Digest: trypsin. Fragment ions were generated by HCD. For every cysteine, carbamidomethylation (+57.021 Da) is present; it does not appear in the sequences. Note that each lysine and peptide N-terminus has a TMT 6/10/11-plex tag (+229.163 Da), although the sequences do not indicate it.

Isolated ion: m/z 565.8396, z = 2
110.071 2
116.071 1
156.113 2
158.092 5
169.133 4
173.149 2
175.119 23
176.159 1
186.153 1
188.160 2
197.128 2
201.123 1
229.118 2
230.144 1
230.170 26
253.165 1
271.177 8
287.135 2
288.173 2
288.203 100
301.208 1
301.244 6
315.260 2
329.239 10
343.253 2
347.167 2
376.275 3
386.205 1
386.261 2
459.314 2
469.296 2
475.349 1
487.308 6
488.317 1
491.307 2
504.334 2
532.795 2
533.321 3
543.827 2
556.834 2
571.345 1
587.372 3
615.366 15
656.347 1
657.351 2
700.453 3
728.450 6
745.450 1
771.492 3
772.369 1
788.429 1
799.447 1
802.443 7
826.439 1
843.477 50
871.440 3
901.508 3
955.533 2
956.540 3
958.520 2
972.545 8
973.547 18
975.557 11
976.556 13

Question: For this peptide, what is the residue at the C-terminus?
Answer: Arginine, written R.

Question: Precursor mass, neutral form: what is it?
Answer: 1129.665 Da, which is the difference m/z − 1.00728 multiplied by 2.

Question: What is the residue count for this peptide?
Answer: 8 residues.

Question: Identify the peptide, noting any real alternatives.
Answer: VGTQIDLR, probability 99%

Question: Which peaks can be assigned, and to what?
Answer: 175.119 y1+; 288.203 y2+; 802.443 y7+; 329.239 b1+; 386.261 b2+; 487.308 b3+; 615.366 b4+; 728.450 b5+; 843.477 b6+; 158.092 y1-NH3+; 271.177 y2-NH3+; 386.205 y3-NH3+; 469.296 b3-H2O+; 301.244 a1+; 459.314 a3+; 587.372 a4+; 700.453 a5+; 556.834 parent-H2O++; 201.123 ID-CO internal; 229.118 ID internal; 287.135 GTQ internal; 230.170 cleaved tag